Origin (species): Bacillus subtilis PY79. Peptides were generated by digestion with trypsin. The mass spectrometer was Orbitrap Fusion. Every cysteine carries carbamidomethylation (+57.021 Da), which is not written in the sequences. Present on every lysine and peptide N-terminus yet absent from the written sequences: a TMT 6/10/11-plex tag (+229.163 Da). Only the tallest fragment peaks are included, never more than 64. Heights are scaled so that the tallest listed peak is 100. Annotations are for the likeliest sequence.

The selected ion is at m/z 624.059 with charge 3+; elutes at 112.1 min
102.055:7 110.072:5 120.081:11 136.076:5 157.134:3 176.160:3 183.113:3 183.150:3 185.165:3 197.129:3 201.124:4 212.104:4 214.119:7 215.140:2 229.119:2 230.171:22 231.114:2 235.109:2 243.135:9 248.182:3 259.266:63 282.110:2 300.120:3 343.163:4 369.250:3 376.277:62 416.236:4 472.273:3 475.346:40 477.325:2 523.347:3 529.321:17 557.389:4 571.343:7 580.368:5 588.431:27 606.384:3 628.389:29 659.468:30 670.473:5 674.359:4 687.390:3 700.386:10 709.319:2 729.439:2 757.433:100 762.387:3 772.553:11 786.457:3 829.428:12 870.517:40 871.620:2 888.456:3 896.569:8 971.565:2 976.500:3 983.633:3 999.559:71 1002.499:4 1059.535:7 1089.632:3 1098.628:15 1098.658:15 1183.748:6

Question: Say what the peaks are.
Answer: {"757.43": "b5", "999.56": "b7", "376.28": "y1", "475.35": "y2", "870.52": "b6", "659.47": "y4", "628.39": "b4", "588.43": "y3", "230.17": "cleaved tag", "529.32": "b3", "1098.63": "b8", "772.55": "y5", "243.14": "internal EI", "102.06": "imm(E)", "416.24": "b2", "201.12": "internal VE-CO", "983.63": "y7-NH3", "215.14": "internal EI-CO", "229.12": "internal VE", "971.57": "a7", "871.62": "y6", "729.44": "a5"}

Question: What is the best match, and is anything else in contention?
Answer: DALVEIEVIALVK (99%)